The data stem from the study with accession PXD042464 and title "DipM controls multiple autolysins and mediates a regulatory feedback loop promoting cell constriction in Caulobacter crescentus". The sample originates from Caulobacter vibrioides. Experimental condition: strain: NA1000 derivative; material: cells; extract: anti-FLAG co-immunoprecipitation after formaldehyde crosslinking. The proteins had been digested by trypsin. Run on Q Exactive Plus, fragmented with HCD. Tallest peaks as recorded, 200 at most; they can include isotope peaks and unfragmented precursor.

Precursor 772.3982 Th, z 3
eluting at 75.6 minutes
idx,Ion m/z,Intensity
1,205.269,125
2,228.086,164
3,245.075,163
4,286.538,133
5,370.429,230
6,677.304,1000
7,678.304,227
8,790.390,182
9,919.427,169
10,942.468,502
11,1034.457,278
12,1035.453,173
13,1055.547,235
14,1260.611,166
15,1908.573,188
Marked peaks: 677.304 = y6, 790.390 = y7 +L, 919.427 = y8 +E, 1034.457 = y9 +D, 1260.611 = y11 +LI, 942.468 = b9, 1055.547 = b10 +I, 245.075 = int(DE), 678.304 = y6 isotope, 1035.453 = y9 isotope
Rank 1: SKGNVMDPLILIDELGC(cam)DAVR
Chance of being right: 90%
Other contenders: nothing close
Elemental formula: C98H167N27O33S2 | Calculated monoisotopic mass: 2314.1661 Da | Error: +2.9 ppm | Cleavages seen: 6 of 20 | Taxon: Caulobacter vibrioides